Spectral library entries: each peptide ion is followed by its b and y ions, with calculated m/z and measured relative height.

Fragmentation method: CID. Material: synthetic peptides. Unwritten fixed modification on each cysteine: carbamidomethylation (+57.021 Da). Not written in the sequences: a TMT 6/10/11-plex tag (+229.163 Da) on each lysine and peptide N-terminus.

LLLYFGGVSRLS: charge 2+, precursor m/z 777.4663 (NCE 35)
343.254 64 b1
456.338 84 b2
462.267 9 y4
493.259 1 y9++
549.801 1 y10++
561.336 8 y5
569.422 80 b3
606.343 1 y11++
618.357 14 y6
668.403 14 b10++
675.378 54 y7
724.945 100 b11++
732.486 69 b4
822.447 54 y8
879.554 34 b5
936.576 16 b6
985.510 89 y9
993.597 28 b7
1092.666 19 b8
1098.594 73 y10
1211.678 74 y11
1335.799 1 b10

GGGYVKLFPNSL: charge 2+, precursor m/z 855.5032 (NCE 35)
401.235 2 b3
430.230 9 y4
510.816 18 b6++
564.298 6 b4
567.358 33 b7++
577.298 5 y5
640.892 100 b8++
663.366 7 b5
689.418 3 b9++
690.382 1 y6
746.440 30 b10++
789.956 24 b11++
1020.624 10 b6
1047.640 8 y7
1133.708 15 b7
1146.708 3 y8
1280.777 29 b8
1366.793 1 y10
1423.815 1 y11

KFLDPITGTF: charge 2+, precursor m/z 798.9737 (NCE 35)
425.203 4 y4
530.334 12 b5++
587.428 49 b1
635.340 39 y6
637.400 23 b7++
665.910 19 b8++
716.434 53 b9++
734.497 4 b2
750.367 2 y7
847.581 9 b3
962.608 100 b4
1172.744 16 b6

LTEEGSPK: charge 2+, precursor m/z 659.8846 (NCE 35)
343.254 44 b1
373.716 1 y5++
376.276 23 y1
444.302 22 b2
473.328 100 y2
488.761 4 y7++
560.361 13 y3
573.345 52 b3
617.382 73 y4
702.387 56 b4
746.425 41 y5
759.409 18 b5
846.441 56 b6
875.467 24 y6
943.493 7 b7
976.515 73 y7

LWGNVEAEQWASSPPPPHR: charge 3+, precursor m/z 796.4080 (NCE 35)
253.645 1 y4++
302.172 2 y5++
312.178 1 y2
343.254 3 b1
409.231 5 y3
473.249 1 y9++
506.283 10 y4
529.334 2 b2
566.288 2 y10++
586.355 3 b3
603.336 18 y5
630.318 1 y11++
694.839 1 y12++
700.398 100 b4
730.357 2 y13++
799.466 7 b5
874.453 33 y8
928.509 23 b6
929.945 9 y17++
945.490 22 y9
999.546 16 b7
1022.985 2 y18++
1107.052 10 b18++
1128.589 16 b8
1131.569 7 y10
1256.647 31 b9
1259.628 1 y11
1442.727 1 b10
1513.764 1 b11
1687.819 3 y15

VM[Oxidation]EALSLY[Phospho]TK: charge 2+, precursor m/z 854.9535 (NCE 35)
329.239 22 b1
376.276 30 y1
476.274 9 b2
477.323 21 y2
605.317 28 b3
676.354 29 b4
690.838 3 y9++
720.353 38 y3
789.438 64 b5
833.437 46 y4
876.470 11 b6
920.469 100 y5
989.554 9 b7
1033.553 34 y6
1104.590 43 y7
1232.583 14 b8
1233.633 7 y8
1333.631 12 b9
1380.668 17 y9

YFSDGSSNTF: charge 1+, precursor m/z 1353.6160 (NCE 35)
393.234 4 b1
540.302 13 b2
627.334 8 b3
742.361 100 b4
799.382 7 b5
886.414 16 b6
961.390 3 y9
973.446 13 b7
1087.489 34 b8
1188.537 31 b9

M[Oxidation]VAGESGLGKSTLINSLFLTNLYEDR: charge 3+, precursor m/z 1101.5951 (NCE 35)
377.206 8 b1
547.311 8 b3
582.252 15 y4
702.900 8 b10++
733.375 15 b5
746.416 15 b11++
796.940 23 b12++
809.379 15 y6
820.407 8 b6
853.482 31 b13++
910.024 31 b14++
910.427 62 y7
967.045 38 b15++
990.513 8 b8
1010.561 38 b16++
1023.511 31 y8
1067.103 54 b17++
1140.637 31 b18++
1157.136 31 y18++
1170.579 46 y9
1197.179 46 b19++
1213.678 8 y19++
1242.189 23 y20++
1247.703 23 b20++
1283.663 23 y10
1285.705 54 y21++
1361.267 31 b22++
1370.695 23 y11
1378.737 46 y23++
1414.256 46 y24++
1463.790 54 y25++
1484.738 54 y12
1507.320 15 b24++
1564.833 100 b25++
1597.822 23 y13
1710.906 15 y14
1811.954 8 y15
1898.986 15 y16

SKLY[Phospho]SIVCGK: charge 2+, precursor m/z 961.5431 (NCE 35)
317.202 2 b1
376.276 24 y1
433.297 34 y2
593.328 100 y3
615.849 2 b6++
665.383 4 b7++
674.460 42 b2
692.396 44 y4
745.398 3 b8++
787.544 28 b3
803.446 41 y9++
805.480 20 y5
892.512 27 y6
1030.574 17 b4
1117.606 12 b5
1135.542 21 y7
1230.690 40 b6
1248.626 37 y8
1329.758 73 b7
1489.789 12 b8
1546.810 7 b9
1605.884 5 y9

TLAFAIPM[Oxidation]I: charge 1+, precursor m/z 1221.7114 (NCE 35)
444.302 2 b2
515.339 6 b3
662.407 13 b4
733.445 45 b5
846.529 100 b6
1090.617 2 b8

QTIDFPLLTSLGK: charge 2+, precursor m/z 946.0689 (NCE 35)
358.229 10 b1
376.276 6 y1
433.297 12 y2
459.276 11 b2
546.381 6 y3
572.361 9 b3
633.413 12 y4
687.387 100 b4
716.934 1 y11++
734.461 18 y5
834.456 35 b5
847.545 12 y6
931.509 2 b6
960.629 4 y7
1044.593 10 b7
1057.682 55 y8
1157.677 11 b8
1204.750 77 y9
1258.724 4 b9
1319.777 21 y10
1345.756 2 b10
1432.861 7 y11
1458.841 2 b11
1515.862 4 b12
1533.909 12 y12

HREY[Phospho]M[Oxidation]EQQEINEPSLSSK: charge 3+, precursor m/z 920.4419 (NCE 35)
367.229 1 b1
376.276 3 y1
424.258 3 y6++
463.308 5 y2
523.330 1 b2
550.340 14 y3
586.244 2 b6++
650.273 4 b7++
652.373 2 b3
663.424 6 y4
714.302 13 b8++
730.893 1 y11++
750.456 6 y5
778.824 39 b9++
794.923 1 y12++
835.366 38 b10++
847.509 95 y6
892.387 30 b11++
895.402 6 b4
956.909 100 b12++
976.551 11 y7
1005.435 2 b13++
1042.438 1 b5
1048.951 1 b14++
1054.476 2 y15++
1090.594 26 y8
1105.493 4 b15++
1171.480 2 b6
1203.678 9 y9
1299.539 2 b7
1332.721 3 y10
1427.598 1 b8
1460.779 1 y11
1556.640 1 b9

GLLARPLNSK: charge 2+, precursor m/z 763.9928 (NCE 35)
287.192 9 b1
370.753 1 b5++
376.276 11 y1
394.247 2 y5++
400.276 21 b2
463.308 13 y2
472.298 2 y6++
507.816 4 y7++
513.360 30 b3
532.843 4 b8++
564.359 5 y8++
576.359 4 b9++
577.351 15 y3
584.397 24 b4
620.901 3 y9++
690.435 4 y4
740.498 51 b5
787.488 100 y5
943.589 8 y6
950.635 3 b7
1014.626 21 y7
1064.678 12 b8
1127.710 18 y8
1151.710 11 b9
1240.794 3 y9